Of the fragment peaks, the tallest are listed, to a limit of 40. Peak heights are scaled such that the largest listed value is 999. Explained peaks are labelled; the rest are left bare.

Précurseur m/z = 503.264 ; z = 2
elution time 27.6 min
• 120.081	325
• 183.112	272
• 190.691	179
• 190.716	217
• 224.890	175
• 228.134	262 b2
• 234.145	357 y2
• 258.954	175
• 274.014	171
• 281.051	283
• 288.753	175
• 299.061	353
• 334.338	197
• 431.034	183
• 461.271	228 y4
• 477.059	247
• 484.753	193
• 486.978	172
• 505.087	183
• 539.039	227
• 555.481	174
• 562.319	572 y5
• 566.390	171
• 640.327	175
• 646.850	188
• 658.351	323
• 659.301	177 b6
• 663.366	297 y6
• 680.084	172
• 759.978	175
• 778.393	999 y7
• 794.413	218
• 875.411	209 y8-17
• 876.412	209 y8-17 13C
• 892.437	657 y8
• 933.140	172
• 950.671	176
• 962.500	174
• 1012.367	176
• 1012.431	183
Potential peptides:
1. LNDTTNLSK (confident)
PTMs: none; Chemical formula: C41H72N12O17; Monoisotopic mass: 1004.5138 Da; Cleavages seen: 7 of 8; Protein: Uncharacterized protein (CHLRE_04g213050v5, A0A2K3DTX5); Protein positions: 43-51; Protein's organism: Chlamydomonas reinhardtii; Order taken from the database: S8-K9

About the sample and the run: The sample was taken from Chlamydomonas reinhardtii. Conditions of this sample: material: soluble secretome of mating gametes; extract: SDS-PAGE gel slice, tryptic digest. Enzymatic digestion was performed using trypsin. Instrument used: Orbitrap Fusion.